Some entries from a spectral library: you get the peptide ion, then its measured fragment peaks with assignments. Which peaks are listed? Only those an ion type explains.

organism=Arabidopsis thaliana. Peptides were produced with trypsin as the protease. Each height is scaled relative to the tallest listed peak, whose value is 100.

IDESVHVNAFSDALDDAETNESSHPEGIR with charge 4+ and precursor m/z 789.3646
828.859 (int. 100) = y(15)++
571.319 (int. 69) = y(5)
771.346 (int. 57) = y(14)++
885.399 (int. 42) = y(16)++
678.314 (int. 37) = y(12)++
965.464 (int. 35) = b(9)
613.790 (int. 28) = y(11)++
882.438 (int. 27) = y(8)
713.831 (int. 26) = y(13)++
780.379 (int. 25) = b(7)
175.118 (int. 25) = y(1)
1021.951 (int. 24) = y(19)++
657.803 (int. 24) = b(12)++
229.118 (int. 21) = b(2)
1385.625 (int. 20) = b(13)
708.375 (int. 20) = y(6)
1014.455 (int. 18) = y(28)+++
1226.574 (int. 16) = y(11)
201.123 (int. 16) = a(2)
894.427 (int. 16) = b(8)
1112.530 (int. 14) = b(10)
920.914 (int. 14) = y(17)++
1011.482 (int. 14) = y(9)
795.413 (int. 13) = y(7)
1314.598 (int. 13) = b(12)
693.316 (int. 13) = b(13)++
563.268 (int. 12) = y(10)++
978.437 (int. 12) = y(18)++
345.225 (int. 12) = y(3)
201.086 (int. 11) = int AE
1125.527 (int. 11) = y(10)
274.104 (int. 11) = int SDA
819.850 (int. 11) = y(15)-H2O++
649.297 (int. 10) = b(12)-NH3++
877.402 (int. 10) = b(8)-NH3
1086.485 (int. 9) = y(20)-H2O++
648.792 (int. 9) = b(12)-H2O++
681.320 (int. 9) = b(6)
Assignment confidence: 0.99

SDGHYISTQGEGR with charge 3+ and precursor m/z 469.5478
418.205 (int. 100) = y(4)
546.265 (int. 52) = y(5)
167.092 (int. 37) = int GH-CO
175.118 (int. 34) = y(1)
232.139 (int. 33) = y(2)
673.296 (int. 32) = b(6)
529.237 (int. 31) = y(5)-NH3
742.312 (int. 27) = b(7)-H2O
560.206 (int. 24) = b(5)
397.150 (int. 23) = b(4)
647.309 (int. 20) = y(6)
361.185 (int. 16) = y(3)
195.088 (int. 14) = int GH
Assignment confidence: 0.99